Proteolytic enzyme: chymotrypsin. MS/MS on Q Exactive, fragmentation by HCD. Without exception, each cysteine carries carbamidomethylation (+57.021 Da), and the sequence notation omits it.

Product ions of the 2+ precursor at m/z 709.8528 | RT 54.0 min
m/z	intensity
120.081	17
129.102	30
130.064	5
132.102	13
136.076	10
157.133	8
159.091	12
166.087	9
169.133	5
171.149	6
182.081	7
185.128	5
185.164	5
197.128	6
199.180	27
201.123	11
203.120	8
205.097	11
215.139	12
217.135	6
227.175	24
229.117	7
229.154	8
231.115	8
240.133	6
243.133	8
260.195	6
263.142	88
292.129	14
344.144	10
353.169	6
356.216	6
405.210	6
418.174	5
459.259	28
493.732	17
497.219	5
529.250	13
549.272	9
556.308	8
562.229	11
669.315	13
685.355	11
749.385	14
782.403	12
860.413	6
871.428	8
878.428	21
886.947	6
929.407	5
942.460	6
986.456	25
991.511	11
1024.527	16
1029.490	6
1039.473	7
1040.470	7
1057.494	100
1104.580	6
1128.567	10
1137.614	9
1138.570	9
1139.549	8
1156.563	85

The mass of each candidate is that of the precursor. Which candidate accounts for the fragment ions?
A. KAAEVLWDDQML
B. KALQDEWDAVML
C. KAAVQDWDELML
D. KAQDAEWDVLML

B, peptide KALQDEWDAVML. Match counts for b and y ions: 3 for A, 10 for B, 3 for C and 3 for D.

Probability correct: 99%
Ion assignments: 132.102: y1, 157.133: internal AL-CO, 159.091: imm(W), 185.128: internal AL, 203.120: internal VM-CO, 231.115: internal VM, 263.142: y2, 493.732: b8²⁺, 529.250: b9²⁺, 556.308: b5, 685.355: b6, 871.428: b7, 986.456: b8, 1040.470: b9-NH3, 1057.494: b9, 1128.567: a10, 1156.563: b10